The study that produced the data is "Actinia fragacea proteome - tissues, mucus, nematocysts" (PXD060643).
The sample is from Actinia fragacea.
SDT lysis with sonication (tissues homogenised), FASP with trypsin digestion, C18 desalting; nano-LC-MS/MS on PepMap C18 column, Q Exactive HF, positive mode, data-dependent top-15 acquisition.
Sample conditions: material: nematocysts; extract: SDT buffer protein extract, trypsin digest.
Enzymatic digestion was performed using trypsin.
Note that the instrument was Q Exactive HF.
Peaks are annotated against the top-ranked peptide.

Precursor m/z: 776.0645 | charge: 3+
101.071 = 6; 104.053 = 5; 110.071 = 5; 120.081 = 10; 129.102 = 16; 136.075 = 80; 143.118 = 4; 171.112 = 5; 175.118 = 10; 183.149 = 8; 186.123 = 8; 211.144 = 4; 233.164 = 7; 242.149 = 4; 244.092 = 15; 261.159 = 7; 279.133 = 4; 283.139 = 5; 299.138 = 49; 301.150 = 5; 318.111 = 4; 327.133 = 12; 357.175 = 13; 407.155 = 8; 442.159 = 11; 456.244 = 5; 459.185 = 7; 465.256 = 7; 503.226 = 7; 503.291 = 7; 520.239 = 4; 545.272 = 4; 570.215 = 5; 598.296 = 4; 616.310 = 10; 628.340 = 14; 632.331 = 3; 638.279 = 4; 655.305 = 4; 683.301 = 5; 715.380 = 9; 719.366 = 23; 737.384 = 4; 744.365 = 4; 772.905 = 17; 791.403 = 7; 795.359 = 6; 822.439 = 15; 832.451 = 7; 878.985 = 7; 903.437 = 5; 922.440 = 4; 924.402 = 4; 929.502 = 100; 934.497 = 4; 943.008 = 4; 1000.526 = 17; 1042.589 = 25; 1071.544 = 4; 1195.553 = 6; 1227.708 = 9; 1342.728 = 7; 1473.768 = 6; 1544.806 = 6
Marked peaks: y1 +R at 175.118, y4 +SQI at 503.291, y5 +E at 632.331, y6 +S at 719.366, y7 +I at 832.451, y8 +P at 929.502, y8²⁺ at 465.256, y9 +L at 1042.589, y11 +GK at 1227.708, y12 +D at 1342.728, y13 +M at 1473.768, y13²⁺ at 737.384, y14 +A at 1544.806, y14²⁺ at 772.905, y15²⁺ +V at 822.439, y16²⁺ +L at 878.985, y17²⁺ +Q at 943.008, y18²⁺ +D at 1000.526, b2 +YY at 327.133, b3 +D at 442.159, b4 +Q at 570.215, b5 +L at 683.301, y17-NH3²⁺ at 934.497, b16-H2O²⁺ at 903.437, a2 at 299.138, a5 at 655.305, internal-VA-CO at 143.118, internal-VA at 171.112, internal-LP-CO at 183.149, internal-GK at 186.123, internal-LP at 211.144, internal-QL at 242.149, internal-DQ at 244.092, internal-DGK at 301.150, internal-AMD at 318.111, internal-DQL at 357.175, internal-YDQ at 407.155, internal-DQLV at 456.244, internal-YDQL at 520.239, Q immonium at 101.071, M immonium at 104.053, Y immonium at 136.075
Top hit: YYDQLVAMDGKLPISESQIR
Estimated confidence: high
Alternative assignments: none
Chemical formula: C103H164N26O33S
Error: +1.8 ppm
Share of listed intensity explained: 79%
Backbone bonds with an ion: 15 of 19
From protein: Programmed cell death 6-interacting protein-like (LOC116298363, A0A6P8IB78)
Residues whose order the peaks leave open: G10-K11, S17-I19